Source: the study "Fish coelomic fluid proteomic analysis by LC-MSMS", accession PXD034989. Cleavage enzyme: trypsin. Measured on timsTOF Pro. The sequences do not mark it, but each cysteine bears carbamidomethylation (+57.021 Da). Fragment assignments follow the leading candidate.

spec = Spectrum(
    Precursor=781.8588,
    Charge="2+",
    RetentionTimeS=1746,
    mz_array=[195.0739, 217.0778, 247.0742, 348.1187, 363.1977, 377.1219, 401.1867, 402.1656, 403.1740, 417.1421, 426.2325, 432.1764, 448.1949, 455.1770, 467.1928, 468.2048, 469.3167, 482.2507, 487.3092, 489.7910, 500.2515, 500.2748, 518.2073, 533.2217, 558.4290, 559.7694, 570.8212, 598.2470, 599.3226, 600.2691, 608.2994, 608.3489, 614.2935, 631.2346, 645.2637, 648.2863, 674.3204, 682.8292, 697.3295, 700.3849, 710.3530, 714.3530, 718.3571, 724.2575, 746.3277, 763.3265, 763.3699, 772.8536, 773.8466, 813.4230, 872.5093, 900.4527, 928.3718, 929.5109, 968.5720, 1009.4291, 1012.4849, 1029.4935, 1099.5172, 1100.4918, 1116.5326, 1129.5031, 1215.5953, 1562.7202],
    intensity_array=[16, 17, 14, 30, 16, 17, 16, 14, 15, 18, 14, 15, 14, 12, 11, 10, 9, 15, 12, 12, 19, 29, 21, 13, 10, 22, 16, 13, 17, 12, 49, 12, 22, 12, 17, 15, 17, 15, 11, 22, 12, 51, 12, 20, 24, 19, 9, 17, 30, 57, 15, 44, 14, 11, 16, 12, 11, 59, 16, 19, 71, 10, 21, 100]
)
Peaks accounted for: 363.1977 [y3], 500.2515 [y4], 599.3226 [y5], 714.3530 [y6], 813.4230 [y7], 900.4527 [y8], 1029.4935 [y9], 1116.5326 [y10], 1215.5953 [y11], 608.2994 [y11++], 217.0778 [b2], 348.1187 [b3], 482.2507 [y4-H2O], 697.3295 [y6-NH3], 1012.4849 [y9-NH3], 1099.5172 [y10-NH3], 645.2637 [b6-H2O], 772.8536 [precursor-H2O++], 247.0742 [int. DM]
Proposed peptide: TDMVSESVDVHTSR
Assignment confidence: 99%
Mods: none | Theoretical neutral mass: 1561.7042 Da | Mass error: -0.8 ppm | Backbone bonds with an ion: 10 of 13 | Observed mass: 1561.703 Da